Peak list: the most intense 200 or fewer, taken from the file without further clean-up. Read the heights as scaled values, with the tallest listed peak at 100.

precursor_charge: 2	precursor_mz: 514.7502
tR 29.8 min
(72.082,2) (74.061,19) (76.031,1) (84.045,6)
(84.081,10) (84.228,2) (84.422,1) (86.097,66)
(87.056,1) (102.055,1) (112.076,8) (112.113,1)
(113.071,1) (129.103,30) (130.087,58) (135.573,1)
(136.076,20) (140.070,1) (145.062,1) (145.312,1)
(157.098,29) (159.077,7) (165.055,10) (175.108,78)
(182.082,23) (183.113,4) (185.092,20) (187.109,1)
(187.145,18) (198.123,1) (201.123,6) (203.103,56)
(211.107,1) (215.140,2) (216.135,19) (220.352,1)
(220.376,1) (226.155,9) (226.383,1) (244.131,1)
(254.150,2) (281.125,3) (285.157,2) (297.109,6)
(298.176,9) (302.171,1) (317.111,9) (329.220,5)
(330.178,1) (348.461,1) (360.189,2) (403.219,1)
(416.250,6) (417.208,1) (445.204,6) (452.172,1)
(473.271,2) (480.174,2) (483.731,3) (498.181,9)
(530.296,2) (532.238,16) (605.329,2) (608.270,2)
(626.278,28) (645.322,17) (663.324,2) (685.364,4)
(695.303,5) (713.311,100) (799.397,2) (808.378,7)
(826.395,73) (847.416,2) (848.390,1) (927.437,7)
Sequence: TTISKSGGDY (prob. 0.99)
Monoisotopic mass: 1027.4822 Da; Mass error: +3.5 ppm; Share of listed intensity explained: 72%; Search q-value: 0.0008
What each peak is: 182.082 -> y(1), 297.109 -> y(2), 498.181 -> y(5), 626.278 -> y(6), 713.311 -> y(7), 826.395 -> y(8), 927.437 -> y(9), 203.103 -> b(2), 403.219 -> b(4), 847.416 -> b(9), 480.174 -> y(5)-H2O, 608.270 -> y(6)-H2O, 695.303 -> y(7)-H2O, 808.378 -> y(8)-H2O, 185.092 -> b(2)-H2O, 298.176 -> b(3)-H2O, 74.061 -> a(1), 175.108 -> a(2), 145.062 -> int(SG), 183.113 -> int(IS-H2O), 187.145 -> int(TI-CO), 198.123 -> int(SK-H2O), 201.123 -> int(IS), 215.140 -> int(TI), 216.135 -> int(SK), 302.171 -> int(TIS), 317.111 -> int(SGGD), 329.220 -> int(ISK), 330.178 -> int(KSGG), 360.189 -> int(SKSG), 416.250 -> int(ISKS), 84.081 -> Imm-K-NH3, 86.097 -> Imm-L/I, 136.076 -> Imm-Y

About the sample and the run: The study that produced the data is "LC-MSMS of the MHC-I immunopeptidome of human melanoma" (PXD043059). Sample: Homo sapiens. Sample preparation did not include digestion with a protease. Spectra were acquired on orbitrap.